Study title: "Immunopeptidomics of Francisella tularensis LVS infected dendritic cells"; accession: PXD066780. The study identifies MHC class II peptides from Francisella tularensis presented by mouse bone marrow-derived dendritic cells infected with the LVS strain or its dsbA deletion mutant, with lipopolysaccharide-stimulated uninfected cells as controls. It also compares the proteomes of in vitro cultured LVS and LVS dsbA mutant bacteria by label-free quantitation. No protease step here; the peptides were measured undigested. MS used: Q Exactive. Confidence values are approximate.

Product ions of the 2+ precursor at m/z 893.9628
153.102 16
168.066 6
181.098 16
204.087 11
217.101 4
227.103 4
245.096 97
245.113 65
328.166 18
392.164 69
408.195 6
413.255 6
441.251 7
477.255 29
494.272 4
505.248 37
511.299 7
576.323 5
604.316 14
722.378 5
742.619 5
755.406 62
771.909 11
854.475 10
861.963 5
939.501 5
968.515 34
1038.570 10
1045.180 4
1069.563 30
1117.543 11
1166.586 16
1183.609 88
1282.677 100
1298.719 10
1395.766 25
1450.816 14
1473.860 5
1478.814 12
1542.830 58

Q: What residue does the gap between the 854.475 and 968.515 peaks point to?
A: With a residue mass of 114.043, asparagine (N) matches the gap of 114.040.

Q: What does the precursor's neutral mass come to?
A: The expression (m/z − 1.00728) × 2 evaluates to 1785.911 Da.

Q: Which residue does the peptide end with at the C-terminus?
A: E, that is, glutamate.

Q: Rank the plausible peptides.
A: PM[Oxidation]FIVNTNVPRASVPE - 99%

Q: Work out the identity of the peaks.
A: 1282.677 is y12+, 245.096 is b2+, 1183.609 is y11+, 392.164 is b3+, 245.113 is y2+, 755.406 is y7+, 505.248 is b4+, 968.515 is y9+, 1069.563 is y10+, 477.255 is a4+, 1395.766 is y13+, 328.166 is b3-CH4SO+, 1166.586 is y11-NH3+, 181.098 is b2-CH4SO+, 604.316 is b5+, 1478.814 is b14-CH4SO+, 771.909 is b14++, 854.475 is y8+, 441.251 is b4-CH4SO+, 511.299 is internal PRASV, 408.195 is internal M[Oxidation]FI, 576.323 is a5+, 861.963 is precursor-CH4SO++, 722.378 is b13++, 227.103 is y2-H2O+, 217.101 is a2+